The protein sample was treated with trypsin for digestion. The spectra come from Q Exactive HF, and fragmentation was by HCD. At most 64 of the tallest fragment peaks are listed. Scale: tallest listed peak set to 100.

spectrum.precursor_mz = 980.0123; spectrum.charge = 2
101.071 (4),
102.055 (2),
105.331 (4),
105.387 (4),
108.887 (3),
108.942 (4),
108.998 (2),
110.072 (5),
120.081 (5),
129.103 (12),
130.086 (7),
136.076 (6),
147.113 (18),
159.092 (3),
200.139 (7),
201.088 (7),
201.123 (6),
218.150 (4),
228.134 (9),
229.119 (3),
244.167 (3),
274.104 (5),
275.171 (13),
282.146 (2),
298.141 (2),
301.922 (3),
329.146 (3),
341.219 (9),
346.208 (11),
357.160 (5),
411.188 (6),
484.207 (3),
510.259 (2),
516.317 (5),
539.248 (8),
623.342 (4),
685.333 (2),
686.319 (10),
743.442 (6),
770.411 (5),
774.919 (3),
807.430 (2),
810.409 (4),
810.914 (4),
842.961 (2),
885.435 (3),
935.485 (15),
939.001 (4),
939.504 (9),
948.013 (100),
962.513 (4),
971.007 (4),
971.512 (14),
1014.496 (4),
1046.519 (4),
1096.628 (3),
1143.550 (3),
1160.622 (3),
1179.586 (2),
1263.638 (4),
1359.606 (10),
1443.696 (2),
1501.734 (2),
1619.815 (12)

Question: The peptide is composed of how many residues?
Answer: 19 residues.

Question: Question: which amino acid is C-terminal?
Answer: Lysine (K)

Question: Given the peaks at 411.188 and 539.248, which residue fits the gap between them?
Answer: The gap amounts to 128.060; the matching residue is glutamine (Q) at residue mass 128.059.

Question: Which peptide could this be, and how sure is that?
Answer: {"(pyro)-QVAEQFLNM(ox)RGGLGLAGAK": 0.99}

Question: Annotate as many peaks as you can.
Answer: 101.07 is immonium Q, 102.06 is immonium E, 120.08 is immonium F, 129.10 is y1-H2O+, 130.09 is y1-NH3+, 147.11 is y1+, 200.14 is y2-H2O+, 201.12 is y2-NH3+, 218.15 is y2+, 228.13 is int. GGL, 275.17 is y3+, 282.15 is b3+, 329.15 is int. AEQ, 341.22 is int. GLGL, 346.21 is y4+, 411.19 is b4+, 516.32 is y6+, 539.25 is b5+, 686.32 is b6+, 743.44 is y9+, 774.92 is y15++, 948.01 is p-CH4SO++, 971.01 is p-H2O++, 1096.63 is y12-CH4SO+, 1160.62 is y12+, 1443.70 is b13+

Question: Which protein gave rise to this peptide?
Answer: Cytochrome b-c1 complex subunit 2, mitochondrial (Uqcrc2, Q9DB77), residues 232 to 250.

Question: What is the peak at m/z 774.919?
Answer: What appears at m/z 774.919 is y15++, namely the last 15 residues (QFLNMRGGLGLAGAK), charge 2+.

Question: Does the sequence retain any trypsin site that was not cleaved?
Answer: 1 missed, following R10.

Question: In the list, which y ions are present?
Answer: y1, y2, y3, y4, y6, y9, y12 and y15.